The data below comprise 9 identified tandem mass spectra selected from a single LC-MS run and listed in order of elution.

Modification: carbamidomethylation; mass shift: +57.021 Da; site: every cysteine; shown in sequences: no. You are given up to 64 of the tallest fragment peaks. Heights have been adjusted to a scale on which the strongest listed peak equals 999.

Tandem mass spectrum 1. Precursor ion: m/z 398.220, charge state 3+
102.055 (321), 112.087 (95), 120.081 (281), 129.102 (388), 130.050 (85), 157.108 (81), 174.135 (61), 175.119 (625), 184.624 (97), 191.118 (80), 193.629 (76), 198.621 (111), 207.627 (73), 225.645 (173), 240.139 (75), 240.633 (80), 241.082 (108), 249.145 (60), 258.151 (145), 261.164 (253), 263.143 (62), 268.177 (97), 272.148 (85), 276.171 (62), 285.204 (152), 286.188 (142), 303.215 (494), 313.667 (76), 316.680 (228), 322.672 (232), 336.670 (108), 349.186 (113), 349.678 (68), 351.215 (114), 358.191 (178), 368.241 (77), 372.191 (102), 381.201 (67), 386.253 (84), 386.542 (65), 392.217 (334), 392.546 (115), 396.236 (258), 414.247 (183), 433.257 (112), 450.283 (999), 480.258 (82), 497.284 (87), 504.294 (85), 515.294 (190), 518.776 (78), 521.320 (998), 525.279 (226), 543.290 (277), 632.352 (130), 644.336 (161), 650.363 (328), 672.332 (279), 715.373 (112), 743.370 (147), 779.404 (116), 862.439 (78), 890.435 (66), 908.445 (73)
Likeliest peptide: QLMGIFAEKR [high]
Identified fragments: {"175.119": "y1", "303.215": "y2", "650.363": "y5", "157.108": "y1-18", "285.204": "y2-18", "286.188": "y2-17", "414.247": "y3-18", "207.627": "y3-18^2", "632.352": "y5-18", "316.680": "y5-18^2", "392.217": "precursor-18^3", "392.546": "precursor-17^3", "102.055": "E immonium", "112.087": "R-17 immonium", "120.081": "F immonium"}

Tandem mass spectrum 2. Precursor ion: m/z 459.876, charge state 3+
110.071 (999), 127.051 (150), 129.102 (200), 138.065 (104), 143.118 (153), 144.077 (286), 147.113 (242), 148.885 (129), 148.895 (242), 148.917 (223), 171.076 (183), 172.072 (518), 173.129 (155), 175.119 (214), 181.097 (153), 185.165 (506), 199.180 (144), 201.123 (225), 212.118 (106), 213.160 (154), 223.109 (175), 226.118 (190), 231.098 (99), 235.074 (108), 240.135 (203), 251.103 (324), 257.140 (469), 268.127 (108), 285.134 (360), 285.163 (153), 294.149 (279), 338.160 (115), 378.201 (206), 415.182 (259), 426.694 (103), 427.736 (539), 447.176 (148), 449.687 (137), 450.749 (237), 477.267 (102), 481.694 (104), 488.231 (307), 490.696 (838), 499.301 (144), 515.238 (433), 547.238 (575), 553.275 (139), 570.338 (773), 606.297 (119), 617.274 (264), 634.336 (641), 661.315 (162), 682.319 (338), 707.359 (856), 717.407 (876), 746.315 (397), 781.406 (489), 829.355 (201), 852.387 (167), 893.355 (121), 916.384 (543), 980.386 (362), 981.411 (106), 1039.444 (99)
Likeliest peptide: NGLISM(+15.99)EEGHM(+15.99)K [very high]
Identified fragments: {"147.113": "y1", "294.149": "y2", "488.231": "y4", "617.274": "y5", "746.315": "y6", "893.355": "y7", "447.176": "y7^2", "980.386": "y8", "490.696": "y8^2", "547.238": "y9^2", "172.072": "b2", "129.102": "y1-18", "553.275": "y5-64", "682.319": "y6-64", "829.355": "y7-64", "415.182": "y7-64^2", "916.384": "y8-64", "481.694": "y8-18^2", "515.238": "y9-64^2", "268.127": "b3-17", "144.077": "a2", "110.071": "H immonium"}

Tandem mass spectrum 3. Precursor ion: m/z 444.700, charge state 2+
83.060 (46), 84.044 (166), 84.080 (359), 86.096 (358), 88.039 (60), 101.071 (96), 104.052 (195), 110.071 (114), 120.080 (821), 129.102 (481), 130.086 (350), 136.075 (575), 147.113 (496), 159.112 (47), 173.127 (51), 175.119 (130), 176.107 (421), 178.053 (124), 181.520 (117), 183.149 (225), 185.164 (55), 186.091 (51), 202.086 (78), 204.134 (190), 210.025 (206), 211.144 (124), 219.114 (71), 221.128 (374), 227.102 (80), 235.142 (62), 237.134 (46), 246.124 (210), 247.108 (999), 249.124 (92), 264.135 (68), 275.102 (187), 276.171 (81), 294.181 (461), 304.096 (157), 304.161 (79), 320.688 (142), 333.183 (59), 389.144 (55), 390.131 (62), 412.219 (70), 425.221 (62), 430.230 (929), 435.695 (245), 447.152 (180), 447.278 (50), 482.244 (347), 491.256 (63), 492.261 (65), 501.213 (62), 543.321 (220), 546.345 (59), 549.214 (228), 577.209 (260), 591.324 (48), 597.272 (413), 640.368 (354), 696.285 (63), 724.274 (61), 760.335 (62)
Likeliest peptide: QYDGMFK [very high]
Identified fragments: {"147.113": "y1", "294.181": "y2", "425.221": "y3", "482.244": "y4", "597.272": "y5", "760.335": "y6", "129.102": "y1-18", "130.086": "y1-17", "276.171": "y2-18", "275.102": "b2-17", "389.144": "b3-18", "390.131": "b3-17", "447.152": "b4-17", "577.209": "b5-18", "724.274": "b6-18", "101.071": "a1", "264.135": "a2", "435.695": "precursor-18^2", "304.096": "int. DGM", "84.044": "Q-17 immonium", "84.080": "K-17 immonium", "88.039": "D immonium", "104.052": "M immonium", "120.080": "F immonium", "136.075": "Y immonium"}

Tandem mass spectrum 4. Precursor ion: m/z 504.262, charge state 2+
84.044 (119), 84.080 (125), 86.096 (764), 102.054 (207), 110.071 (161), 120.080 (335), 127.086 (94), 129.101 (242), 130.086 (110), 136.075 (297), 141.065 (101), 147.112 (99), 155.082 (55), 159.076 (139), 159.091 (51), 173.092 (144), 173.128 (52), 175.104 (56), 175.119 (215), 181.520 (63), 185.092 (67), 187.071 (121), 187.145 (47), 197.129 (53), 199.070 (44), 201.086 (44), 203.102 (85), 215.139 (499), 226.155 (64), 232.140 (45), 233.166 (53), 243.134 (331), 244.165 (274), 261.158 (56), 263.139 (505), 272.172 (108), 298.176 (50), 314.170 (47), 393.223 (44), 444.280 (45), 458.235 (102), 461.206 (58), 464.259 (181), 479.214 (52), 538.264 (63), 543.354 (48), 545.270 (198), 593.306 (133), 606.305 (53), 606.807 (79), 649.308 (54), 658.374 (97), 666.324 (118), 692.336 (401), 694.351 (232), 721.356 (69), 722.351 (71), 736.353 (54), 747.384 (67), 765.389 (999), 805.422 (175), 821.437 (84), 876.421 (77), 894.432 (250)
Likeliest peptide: LEATEAFAR [very high]
Identified fragments: {"175.119": "y1", "393.223": "y3", "464.259": "y4", "593.306": "y5", "694.351": "y6", "765.389": "y7", "894.432": "y8", "243.134": "b2", "314.170": "b3", "747.384": "y7-18", "876.421": "y8-18", "215.139": "a2", "155.082": "int. AT-18", "173.092": "int. AT", "201.086": "int. EA", "84.044": "E-18 immonium", "86.096": "L/I immonium", "102.054": "E immonium", "120.080": "F immonium"}

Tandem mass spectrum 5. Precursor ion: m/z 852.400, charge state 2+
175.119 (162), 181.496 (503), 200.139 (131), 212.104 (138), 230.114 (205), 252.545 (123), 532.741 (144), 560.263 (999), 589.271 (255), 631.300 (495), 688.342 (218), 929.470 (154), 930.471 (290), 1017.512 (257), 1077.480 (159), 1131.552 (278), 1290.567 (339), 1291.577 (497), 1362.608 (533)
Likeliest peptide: GATLACNSANLAPCQR [high]
Identified fragments: {"175.119": "y1", "560.263": "y4", "631.300": "y5", "929.470": "y8", "1290.567": "y11", "230.114": "b3", "212.104": "b3-18", "1291.577": "y11 iso1"}

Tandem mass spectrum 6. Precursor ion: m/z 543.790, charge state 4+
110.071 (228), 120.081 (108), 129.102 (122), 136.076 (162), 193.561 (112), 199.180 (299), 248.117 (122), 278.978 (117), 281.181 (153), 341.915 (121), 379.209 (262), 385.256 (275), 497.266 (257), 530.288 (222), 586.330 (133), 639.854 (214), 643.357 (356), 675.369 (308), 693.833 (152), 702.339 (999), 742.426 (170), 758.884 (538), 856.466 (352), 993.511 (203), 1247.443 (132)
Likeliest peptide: LQHPLSM(+15.99)ATALHNVGNSPLR [high]
Identified fragments: {"385.256": "y3", "586.330": "y5", "643.357": "y6", "742.426": "y7", "856.466": "y8", "993.511": "y9", "497.266": "y9^2", "639.854": "y12^2", "675.369": "y13^2", "379.209": "b3", "110.071": "H immonium"}

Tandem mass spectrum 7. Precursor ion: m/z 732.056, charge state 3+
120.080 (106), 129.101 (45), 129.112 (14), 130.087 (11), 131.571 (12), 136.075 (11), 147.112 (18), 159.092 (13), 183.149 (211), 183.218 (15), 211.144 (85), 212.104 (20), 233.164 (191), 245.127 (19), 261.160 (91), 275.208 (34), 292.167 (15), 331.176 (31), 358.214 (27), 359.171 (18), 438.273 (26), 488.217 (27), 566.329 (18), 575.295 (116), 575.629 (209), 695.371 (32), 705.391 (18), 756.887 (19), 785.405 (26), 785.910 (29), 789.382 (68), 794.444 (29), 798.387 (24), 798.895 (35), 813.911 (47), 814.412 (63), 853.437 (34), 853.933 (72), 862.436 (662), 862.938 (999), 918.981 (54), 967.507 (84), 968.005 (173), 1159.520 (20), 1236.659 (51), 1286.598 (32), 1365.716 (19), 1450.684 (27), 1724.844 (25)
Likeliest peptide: IFPLPGGFEGEQKVEQYKK [very high]
Identified fragments: {"147.112": "y1", "275.208": "y2", "438.273": "y3", "566.329": "y4", "695.371": "y5", "794.444": "y6", "1236.659": "y10", "1365.716": "y11", "756.887": "y12^2", "785.405": "y13^2", "813.911": "y14^2", "862.436": "y15^2", "918.981": "y16^2", "967.507": "y17^2", "261.160": "b2", "358.214": "b3", "129.101": "y1-18", "130.087": "y1-17", "853.437": "y15-18^2", "853.933": "y15-17^2", "233.164": "a2", "183.149": "int. PL-28", "211.144": "int. PL", "212.104": "int. PGG", "245.127": "int. FP", "292.167": "int. YK", "359.171": "int. PGGF", "488.217": "int. PGGFE", "120.080": "F immonium", "136.075": "Y immonium", "785.910": "y13^2 iso1", "814.412": "y14^2 iso1", "862.938": "y15^2 iso1", "968.005": "y17^2 iso1"}

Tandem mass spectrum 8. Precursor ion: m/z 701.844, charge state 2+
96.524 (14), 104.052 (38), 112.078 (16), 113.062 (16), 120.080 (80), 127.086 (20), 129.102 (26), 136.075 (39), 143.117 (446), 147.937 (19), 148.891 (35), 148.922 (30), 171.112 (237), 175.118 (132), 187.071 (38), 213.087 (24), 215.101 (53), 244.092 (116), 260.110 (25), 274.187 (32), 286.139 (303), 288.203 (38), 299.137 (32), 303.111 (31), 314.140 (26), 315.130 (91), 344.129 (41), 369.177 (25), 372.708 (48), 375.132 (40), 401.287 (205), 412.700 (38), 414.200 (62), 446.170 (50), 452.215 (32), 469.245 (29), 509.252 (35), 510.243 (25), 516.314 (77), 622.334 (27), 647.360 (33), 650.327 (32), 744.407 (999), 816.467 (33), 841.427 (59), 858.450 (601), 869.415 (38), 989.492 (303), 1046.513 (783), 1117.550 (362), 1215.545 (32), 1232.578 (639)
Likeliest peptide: AVDAGMNPMDLLR [very high]
Identified fragments: {"175.118": "y1", "288.203": "y2", "401.287": "y3", "516.314": "y4", "647.360": "y5", "744.407": "y6", "372.708": "y6^2", "858.450": "y7", "989.492": "y8", "1046.513": "y9", "1117.550": "y10", "1232.578": "y11", "171.112": "b2", "286.139": "b3", "414.200": "b5", "841.427": "y7-17", "1215.545": "y11-17", "143.117": "a2", "187.071": "int. DA", "215.101": "int. VD", "244.092": "int. DAG", "303.111": "int. GMN", "344.129": "int. PMD", "375.132": "int. DAGM", "104.052": "M immonium"}

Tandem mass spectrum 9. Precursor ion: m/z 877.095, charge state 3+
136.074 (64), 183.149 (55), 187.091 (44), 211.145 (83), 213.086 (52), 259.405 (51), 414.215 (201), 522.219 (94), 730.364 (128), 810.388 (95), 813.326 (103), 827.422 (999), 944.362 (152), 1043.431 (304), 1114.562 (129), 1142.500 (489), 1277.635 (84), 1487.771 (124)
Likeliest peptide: HSECGELMVVPLYSSLPPAMQQR [high]
Identified fragments: {"730.364": "y6", "827.422": "y7", "414.215": "y7^2", "1114.562": "y10", "1277.635": "y11", "1487.771": "y13", "813.326": "b7", "944.362": "b8", "1043.431": "b9", "522.219": "b9^2", "1142.500": "b10", "810.388": "y7-17", "183.149": "int. PL-28", "211.145": "int. PL", "136.074": "Y immonium"}

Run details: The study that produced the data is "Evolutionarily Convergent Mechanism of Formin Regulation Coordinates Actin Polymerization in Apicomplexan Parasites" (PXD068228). The material is from Toxoplasma gondii ME49. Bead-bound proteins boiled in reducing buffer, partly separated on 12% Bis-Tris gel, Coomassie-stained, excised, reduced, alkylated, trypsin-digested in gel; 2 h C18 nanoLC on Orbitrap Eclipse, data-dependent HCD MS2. The sample: strain: ME49; extract: in-gel tryptic digest. For digestion, trypsin was used. Acquired on Orbitrap Eclipse.